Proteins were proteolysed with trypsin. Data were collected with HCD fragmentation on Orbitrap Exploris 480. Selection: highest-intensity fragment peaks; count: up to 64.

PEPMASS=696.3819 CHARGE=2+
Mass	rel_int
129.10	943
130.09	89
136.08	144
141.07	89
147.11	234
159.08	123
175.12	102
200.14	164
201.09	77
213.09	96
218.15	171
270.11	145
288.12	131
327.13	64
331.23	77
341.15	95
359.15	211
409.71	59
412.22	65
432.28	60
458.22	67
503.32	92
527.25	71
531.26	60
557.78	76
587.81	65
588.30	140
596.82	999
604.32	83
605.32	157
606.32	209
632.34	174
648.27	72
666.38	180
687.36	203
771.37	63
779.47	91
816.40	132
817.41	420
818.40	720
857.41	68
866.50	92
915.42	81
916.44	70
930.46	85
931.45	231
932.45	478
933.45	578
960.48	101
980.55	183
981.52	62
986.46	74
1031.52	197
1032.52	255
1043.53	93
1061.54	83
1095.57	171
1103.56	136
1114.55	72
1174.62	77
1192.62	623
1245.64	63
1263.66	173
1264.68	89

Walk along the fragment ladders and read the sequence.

Precursor m/z = 696.3819, charge = 2+, neutral mass = 1390.749 Da.

y ladder, read from the C-terminal end, beginning with water plus a proton (19.018):
y1 147.11: +128.09 = K
y2 218.15: +71.04 = A
y3 331.23: +113.08 = L/I
y4 432.28: +101.05 = T
y5 503.32: +71.04 = A
y6 666.38: +163.06 = Y
y7 779.47: +113.09 = L/I
y8 866.50: +87.03 = S
y9 980.55: +114.05 = N
y10 1095.57: +115.02 = D
y11 1192.62: +97.05 = P
y12 1263.66: +71.04 = A
MH+ minus the last y ion: 128.10 = K

The b ions, taken from the N-terminus, build up from a proton (1.007):
b2 200.14: +199.13 = a gap consistent with A + K
b4 412.22: +212.08 = a gap consistent with D + P
b 960.48: +548.26 = a gap, left open
b 1061.54: +101.06 = T
b 1174.62: +113.08 = L/I
b 1245.64: +71.02 = A
Delta mass, final b ion to full peptide (MH+ minus water): 128.11 = K

The peptide in the match is KAPDNSLYATLAK, at 1390.746 Da by calculation. The ladders do not distinguish L from I.

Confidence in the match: 0.99
Peak labels:
ion	m/z
y1-18	129.10
y1-17	130.09
Imm-Y	136.08
y1	147.11
b2	200.14
int PD	213.09
y2	218.15
int PDN	327.13
y3	331.23
b4	412.22
y4	432.28
y5	503.32
int PDNSL	527.25
b10^2	531.26
b11^2	587.81
y11-17^2	588.30
y11^2	596.82
y12^2	632.34
y6	666.38
y7	779.47
y8	866.50
b9	960.48
y9	980.55
b10-18	1043.53
b10	1061.54
y10	1095.57
b11	1174.62
y11	1192.62
b12	1245.64
y12	1263.66